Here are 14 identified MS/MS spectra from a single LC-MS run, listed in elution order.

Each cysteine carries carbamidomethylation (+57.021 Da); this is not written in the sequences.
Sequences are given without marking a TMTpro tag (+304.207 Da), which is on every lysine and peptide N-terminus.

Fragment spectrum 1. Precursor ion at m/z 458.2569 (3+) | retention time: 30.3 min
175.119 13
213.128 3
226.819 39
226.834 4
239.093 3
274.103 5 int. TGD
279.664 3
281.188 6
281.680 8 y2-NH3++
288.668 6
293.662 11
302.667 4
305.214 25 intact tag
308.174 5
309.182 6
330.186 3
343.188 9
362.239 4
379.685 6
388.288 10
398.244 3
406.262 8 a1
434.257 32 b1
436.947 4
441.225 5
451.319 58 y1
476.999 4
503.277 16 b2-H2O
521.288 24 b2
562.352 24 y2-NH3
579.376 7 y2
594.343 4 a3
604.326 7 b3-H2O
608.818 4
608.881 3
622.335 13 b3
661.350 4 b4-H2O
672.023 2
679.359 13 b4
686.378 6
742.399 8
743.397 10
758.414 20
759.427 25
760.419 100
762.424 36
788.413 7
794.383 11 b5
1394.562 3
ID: ESTGDQK [confident, 99%]
Chemical formula: C45[13C]14H99N11[15N]4O21 | Bond coverage: 6 of 6

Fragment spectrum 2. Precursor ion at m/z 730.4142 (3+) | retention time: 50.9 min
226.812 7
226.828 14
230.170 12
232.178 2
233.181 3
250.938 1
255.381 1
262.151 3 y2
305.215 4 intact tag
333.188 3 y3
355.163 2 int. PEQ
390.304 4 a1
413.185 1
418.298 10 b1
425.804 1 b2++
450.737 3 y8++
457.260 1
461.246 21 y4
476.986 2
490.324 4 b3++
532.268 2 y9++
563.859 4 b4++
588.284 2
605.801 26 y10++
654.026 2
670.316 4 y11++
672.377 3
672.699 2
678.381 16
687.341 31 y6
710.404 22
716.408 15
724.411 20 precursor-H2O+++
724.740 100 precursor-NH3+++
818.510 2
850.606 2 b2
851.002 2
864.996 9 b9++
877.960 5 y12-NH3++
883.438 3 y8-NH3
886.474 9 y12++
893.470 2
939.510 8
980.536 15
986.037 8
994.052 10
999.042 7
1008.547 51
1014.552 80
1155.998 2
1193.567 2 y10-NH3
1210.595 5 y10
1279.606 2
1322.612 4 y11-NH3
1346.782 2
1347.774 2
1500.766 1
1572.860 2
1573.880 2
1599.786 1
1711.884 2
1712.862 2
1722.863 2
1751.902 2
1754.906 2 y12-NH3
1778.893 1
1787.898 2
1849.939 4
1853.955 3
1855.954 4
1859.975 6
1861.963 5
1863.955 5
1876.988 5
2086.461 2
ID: IKEFYGRPEQASR [confident, 99%]
Chemical formula: C86[13C]14H159N23[15N]4O27 | Bond coverage: 9 of 12

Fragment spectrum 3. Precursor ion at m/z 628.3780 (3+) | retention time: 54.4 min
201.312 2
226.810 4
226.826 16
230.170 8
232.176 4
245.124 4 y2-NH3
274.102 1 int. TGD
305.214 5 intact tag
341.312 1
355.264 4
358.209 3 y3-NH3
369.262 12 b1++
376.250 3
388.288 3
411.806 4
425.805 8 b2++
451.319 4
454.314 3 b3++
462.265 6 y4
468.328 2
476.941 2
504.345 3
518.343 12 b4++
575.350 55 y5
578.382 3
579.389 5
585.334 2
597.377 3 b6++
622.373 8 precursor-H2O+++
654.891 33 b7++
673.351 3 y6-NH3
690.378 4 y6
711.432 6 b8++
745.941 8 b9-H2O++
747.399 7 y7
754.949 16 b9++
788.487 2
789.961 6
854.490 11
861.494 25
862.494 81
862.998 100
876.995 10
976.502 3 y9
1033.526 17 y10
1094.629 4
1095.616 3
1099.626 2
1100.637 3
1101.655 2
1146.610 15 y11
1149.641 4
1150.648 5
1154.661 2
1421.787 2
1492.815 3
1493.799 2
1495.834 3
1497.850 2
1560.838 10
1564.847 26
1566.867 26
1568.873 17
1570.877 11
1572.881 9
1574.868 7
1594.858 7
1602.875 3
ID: KLGQTGDISLSR [confident, 99%]
Chemical formula: C69[13C]14H145N19[15N]4O25 | Bond coverage: 9 of 11

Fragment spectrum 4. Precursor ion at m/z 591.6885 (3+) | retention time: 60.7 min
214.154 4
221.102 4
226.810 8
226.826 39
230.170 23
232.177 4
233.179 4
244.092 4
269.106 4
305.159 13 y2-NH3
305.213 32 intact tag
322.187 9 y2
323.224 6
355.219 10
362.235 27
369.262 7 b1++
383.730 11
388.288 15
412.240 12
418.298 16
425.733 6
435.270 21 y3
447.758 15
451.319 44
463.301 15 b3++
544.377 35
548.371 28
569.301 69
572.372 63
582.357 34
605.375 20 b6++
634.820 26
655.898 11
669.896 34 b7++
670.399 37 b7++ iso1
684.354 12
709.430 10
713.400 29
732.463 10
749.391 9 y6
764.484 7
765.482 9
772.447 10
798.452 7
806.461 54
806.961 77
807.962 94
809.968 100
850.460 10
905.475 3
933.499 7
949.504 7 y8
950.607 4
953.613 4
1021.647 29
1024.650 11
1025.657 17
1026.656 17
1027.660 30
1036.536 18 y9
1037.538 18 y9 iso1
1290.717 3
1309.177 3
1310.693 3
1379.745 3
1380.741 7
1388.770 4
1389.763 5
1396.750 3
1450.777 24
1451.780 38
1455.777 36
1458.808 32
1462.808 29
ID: KSTVANEIFR [probable, 90%]
Chemical formula: C67[13C]14H135N17[15N]4O22 | Bond coverage: 7 of 9

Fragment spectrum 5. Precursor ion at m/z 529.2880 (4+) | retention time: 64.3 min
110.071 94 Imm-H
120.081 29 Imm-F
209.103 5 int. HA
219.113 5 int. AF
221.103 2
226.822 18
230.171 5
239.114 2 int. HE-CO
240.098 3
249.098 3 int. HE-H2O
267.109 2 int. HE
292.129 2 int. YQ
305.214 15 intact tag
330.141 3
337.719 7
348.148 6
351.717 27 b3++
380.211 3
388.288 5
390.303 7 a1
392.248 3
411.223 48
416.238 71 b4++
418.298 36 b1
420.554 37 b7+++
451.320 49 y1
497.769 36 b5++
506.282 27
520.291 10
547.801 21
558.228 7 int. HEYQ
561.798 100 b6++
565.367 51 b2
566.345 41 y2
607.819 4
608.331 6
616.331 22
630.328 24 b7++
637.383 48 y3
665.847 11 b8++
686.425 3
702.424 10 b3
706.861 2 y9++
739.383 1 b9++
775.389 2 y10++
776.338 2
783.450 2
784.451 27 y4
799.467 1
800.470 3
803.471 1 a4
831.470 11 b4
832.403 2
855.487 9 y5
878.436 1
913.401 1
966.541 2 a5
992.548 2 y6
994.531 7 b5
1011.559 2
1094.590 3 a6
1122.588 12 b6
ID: LFHEYQHAFADK [confident, 99%]
Chemical formula: C87[13C]14H146N20[15N]4O25 | Bond coverage: 11 of 11

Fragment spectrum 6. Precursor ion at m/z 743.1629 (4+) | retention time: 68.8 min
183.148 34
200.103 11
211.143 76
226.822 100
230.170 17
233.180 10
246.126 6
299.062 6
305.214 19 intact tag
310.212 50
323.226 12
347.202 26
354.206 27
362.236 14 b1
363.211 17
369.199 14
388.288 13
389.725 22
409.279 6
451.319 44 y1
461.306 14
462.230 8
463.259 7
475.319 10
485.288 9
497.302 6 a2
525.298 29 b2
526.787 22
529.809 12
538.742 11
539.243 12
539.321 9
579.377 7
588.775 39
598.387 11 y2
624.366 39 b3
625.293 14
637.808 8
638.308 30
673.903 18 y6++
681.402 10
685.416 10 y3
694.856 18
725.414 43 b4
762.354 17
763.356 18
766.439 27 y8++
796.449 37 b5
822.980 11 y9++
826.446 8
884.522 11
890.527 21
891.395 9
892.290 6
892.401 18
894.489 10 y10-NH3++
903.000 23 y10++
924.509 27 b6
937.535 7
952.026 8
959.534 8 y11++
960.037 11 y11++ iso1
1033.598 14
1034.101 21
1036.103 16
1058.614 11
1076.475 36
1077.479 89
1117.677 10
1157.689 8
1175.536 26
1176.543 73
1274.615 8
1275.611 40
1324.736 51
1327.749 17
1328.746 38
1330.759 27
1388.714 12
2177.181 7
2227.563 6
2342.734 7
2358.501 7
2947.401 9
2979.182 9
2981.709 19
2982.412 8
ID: GYVTAQQICLNANKDSFK [confident, 99%]
Chemical formula: C113[13C]21H216N28[15N]6O38S | Bond coverage: 14 of 17

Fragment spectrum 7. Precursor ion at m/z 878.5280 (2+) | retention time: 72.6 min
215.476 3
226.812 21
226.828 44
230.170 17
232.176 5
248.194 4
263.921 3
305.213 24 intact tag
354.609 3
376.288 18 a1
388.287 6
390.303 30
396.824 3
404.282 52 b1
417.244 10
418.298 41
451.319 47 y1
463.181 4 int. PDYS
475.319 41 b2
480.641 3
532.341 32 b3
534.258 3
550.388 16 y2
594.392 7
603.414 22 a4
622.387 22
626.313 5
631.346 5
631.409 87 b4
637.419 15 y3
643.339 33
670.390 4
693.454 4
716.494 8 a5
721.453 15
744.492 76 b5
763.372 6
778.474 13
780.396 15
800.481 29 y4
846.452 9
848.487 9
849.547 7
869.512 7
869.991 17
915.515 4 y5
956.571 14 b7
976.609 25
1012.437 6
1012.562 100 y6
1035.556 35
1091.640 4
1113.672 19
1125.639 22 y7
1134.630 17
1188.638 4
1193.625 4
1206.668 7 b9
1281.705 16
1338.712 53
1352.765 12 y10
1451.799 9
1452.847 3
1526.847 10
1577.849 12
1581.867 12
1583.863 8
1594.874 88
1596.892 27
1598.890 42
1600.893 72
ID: VAGVIPDYSVK [confident, 99%]
Chemical formula: C69[13C]14H136N14[15N]4O22 | Bond coverage: 10 of 10
Likely interfering peptide: IGFVGVVHPELER [z=2] - 417.24 y3; 622.39 b3; 643.34 y5; 721.45 b4; 778.47 b5; 780.40 y6; 976.61 b7; 1035.56 y9; 1113.67 b8; 1134.63 y10; 1338.71 y12; 1452.85 b11

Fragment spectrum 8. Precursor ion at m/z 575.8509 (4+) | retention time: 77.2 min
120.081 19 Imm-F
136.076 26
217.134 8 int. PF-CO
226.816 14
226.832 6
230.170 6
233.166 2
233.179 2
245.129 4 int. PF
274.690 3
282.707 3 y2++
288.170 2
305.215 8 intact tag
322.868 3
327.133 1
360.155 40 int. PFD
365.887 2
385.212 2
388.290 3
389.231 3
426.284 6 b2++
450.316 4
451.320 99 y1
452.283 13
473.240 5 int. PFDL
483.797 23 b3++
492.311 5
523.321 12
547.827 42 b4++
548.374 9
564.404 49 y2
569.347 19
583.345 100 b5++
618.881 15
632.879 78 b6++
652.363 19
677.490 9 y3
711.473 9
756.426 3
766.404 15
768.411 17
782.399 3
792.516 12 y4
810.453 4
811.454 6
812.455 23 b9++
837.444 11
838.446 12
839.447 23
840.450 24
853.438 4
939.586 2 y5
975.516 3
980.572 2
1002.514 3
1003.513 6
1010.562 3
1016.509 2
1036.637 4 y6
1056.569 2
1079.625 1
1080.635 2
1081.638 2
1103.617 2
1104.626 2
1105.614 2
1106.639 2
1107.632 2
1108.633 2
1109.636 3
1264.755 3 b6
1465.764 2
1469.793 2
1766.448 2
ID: NKDQAVPFDLIK [confident, 99%]
Chemical formula: C87[13C]21H177N19[15N]6O28 | Bond coverage: 10 of 11

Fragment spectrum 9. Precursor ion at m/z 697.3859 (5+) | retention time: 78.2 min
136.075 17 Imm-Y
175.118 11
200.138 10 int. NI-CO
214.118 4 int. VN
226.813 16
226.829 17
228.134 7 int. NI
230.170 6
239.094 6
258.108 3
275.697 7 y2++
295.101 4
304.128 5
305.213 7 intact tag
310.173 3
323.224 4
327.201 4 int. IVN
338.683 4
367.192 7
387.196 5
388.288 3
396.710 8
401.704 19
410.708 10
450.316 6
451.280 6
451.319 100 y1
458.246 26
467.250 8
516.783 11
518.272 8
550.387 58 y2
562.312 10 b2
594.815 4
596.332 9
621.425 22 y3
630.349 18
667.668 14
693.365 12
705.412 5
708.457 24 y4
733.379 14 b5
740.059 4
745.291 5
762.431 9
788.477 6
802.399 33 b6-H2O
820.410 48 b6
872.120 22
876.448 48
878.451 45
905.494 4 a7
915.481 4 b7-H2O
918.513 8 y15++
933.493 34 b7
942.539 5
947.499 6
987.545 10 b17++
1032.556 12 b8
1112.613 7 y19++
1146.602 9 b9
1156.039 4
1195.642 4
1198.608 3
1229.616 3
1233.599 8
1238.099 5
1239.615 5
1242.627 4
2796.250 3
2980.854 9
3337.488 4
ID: EQGGGSIVNISSTLGLRPQGPTSAYSAVK [confident, 99%]
Chemical formula: C139[13C]14H254N38[15N]4O49 | Bond coverage: 13 of 28

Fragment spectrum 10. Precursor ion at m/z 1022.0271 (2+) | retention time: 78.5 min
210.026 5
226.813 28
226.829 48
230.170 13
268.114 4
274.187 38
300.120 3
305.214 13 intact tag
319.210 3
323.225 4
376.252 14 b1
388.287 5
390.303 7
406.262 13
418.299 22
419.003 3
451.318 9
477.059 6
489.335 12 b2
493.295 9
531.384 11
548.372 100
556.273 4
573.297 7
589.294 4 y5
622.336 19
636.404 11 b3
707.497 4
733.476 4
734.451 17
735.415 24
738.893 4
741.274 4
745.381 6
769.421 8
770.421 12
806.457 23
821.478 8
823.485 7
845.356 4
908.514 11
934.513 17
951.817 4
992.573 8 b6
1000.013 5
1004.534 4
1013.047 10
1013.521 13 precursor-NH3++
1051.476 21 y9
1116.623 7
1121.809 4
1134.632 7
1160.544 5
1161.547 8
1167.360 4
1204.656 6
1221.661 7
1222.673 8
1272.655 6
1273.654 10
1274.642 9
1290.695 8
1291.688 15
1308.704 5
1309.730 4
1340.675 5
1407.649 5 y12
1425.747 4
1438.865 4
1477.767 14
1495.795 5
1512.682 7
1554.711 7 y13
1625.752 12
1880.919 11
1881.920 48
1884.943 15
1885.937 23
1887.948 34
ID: ALFLQDFNNSPTTDR [probable, 90%]
Chemical formula: C84[13C]7H140N22[15N]2O29 | Bond coverage: 5 of 14
Likely interfering peptide: TSELAQSLSSWPK [z=2] - 451.32 y1; 493.30 b2; 548.37 y2; 622.34 b3; 734.45 y3; 735.42 b4; 806.46 b5; 821.48 y4; 908.51 y5; 934.51 b6; 1134.63 b8; 1221.66 b9; 1308.70 b10

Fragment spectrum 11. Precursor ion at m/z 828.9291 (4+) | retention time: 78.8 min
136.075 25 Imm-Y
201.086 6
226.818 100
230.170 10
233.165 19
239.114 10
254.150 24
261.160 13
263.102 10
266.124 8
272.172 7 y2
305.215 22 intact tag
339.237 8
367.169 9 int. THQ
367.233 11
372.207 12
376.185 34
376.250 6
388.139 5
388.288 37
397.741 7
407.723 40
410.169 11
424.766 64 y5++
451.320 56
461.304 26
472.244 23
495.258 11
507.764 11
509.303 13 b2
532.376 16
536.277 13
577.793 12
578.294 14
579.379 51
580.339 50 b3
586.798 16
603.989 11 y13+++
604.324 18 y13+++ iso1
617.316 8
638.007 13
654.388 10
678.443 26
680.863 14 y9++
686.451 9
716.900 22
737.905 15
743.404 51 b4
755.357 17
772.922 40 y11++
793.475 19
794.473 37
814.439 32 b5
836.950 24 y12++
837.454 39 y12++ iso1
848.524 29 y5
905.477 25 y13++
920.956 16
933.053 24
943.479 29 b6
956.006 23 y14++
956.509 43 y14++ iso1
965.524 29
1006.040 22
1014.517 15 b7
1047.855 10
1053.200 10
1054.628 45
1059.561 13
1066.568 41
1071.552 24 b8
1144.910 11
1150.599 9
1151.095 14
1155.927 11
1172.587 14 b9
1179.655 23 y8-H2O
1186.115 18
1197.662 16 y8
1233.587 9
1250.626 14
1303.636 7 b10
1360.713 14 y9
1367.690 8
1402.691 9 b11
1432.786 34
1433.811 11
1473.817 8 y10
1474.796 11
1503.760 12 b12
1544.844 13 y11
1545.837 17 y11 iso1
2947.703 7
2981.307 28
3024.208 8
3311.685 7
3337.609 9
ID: GFAYAEAGTMVTHQALYSFDGSKPR [confident, 99%]
Chemical formula: C137[13C]14H228N34[15N]4O43S | Bond coverage: 18 of 24

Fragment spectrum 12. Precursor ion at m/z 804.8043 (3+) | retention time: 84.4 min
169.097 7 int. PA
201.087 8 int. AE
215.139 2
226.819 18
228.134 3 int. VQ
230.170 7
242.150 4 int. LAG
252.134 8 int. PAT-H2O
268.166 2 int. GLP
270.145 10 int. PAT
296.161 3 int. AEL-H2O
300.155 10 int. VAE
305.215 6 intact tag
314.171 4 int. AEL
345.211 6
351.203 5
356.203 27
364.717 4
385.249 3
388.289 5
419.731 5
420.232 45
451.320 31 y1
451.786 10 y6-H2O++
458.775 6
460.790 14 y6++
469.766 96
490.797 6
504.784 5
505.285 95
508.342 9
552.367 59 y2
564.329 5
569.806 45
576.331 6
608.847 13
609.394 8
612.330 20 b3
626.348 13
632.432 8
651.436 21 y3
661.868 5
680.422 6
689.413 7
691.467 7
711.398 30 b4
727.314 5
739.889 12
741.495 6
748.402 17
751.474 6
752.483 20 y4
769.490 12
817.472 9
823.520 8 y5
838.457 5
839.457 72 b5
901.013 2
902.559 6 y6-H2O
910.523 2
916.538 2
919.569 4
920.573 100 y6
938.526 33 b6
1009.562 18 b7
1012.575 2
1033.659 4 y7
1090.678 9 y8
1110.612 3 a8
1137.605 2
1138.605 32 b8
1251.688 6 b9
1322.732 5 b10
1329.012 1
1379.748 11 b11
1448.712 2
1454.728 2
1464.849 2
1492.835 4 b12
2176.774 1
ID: SYGVQVAELAGLPATVTK [confident, 99%]
Chemical formula: C97[13C]14H184N22[15N]4O32 | Bond coverage: 15 of 17

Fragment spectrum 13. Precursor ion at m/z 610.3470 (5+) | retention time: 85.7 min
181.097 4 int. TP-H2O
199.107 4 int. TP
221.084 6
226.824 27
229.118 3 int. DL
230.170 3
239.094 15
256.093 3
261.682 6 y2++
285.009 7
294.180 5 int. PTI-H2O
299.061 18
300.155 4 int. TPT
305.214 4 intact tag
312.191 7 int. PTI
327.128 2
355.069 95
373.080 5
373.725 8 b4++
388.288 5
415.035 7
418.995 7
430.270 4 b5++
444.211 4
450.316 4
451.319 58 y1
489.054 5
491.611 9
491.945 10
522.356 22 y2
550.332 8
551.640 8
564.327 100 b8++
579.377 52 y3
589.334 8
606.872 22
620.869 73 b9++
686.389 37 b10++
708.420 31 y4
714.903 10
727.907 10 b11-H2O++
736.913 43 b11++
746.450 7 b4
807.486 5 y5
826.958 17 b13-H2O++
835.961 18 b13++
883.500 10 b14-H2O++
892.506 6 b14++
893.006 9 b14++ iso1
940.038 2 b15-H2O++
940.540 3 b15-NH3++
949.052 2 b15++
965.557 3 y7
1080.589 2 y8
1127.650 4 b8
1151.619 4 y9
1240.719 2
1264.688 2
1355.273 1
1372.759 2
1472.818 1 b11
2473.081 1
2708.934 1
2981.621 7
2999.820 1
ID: RLGDLPGNLMTPTILADSAVEGAK [confident, 99%]
Chemical formula: C121[13C]14H229N31[15N]4O41S | Bond coverage: 16 of 23

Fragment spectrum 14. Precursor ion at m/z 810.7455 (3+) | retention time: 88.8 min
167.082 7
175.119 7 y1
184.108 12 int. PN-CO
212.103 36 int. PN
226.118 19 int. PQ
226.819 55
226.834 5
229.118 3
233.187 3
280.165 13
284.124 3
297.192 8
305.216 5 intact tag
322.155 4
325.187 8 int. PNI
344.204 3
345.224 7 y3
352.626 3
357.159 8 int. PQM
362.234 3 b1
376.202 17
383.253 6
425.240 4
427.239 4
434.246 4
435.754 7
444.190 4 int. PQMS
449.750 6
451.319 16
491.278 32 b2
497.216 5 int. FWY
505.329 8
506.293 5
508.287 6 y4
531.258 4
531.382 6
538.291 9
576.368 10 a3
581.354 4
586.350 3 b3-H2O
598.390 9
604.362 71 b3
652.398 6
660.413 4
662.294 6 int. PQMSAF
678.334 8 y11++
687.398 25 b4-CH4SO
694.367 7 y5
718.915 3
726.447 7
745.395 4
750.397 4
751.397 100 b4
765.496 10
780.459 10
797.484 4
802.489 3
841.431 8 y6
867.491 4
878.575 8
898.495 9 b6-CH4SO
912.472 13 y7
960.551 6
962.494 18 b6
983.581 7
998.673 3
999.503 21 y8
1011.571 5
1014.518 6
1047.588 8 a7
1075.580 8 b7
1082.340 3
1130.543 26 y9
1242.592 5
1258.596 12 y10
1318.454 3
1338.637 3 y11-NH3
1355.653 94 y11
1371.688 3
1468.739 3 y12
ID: GEIM[Oxidation]PNIPQMSAFWYAVR [confident, 99%]
Chemical formula: C105[13C]7H169N25[15N]2O29S2 | Bond coverage: 15 of 17

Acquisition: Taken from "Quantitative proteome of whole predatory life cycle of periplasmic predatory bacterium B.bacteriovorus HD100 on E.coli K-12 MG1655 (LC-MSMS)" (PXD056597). The sample was prepared from Bdellovibrio bacteriovorus HD100. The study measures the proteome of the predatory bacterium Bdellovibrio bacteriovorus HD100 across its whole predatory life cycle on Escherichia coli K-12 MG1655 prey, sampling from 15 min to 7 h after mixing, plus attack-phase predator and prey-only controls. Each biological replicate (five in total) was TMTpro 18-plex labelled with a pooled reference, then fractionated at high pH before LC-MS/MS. The sample: strain: HD100 and K-12 MG1655; material: cell pellet; genotype: wild type; medium: Ca/HEPES buffer. Proteolytic enzyme: trypsin. Measurements were performed with Orbitrap Fusion Lumos as the instrument.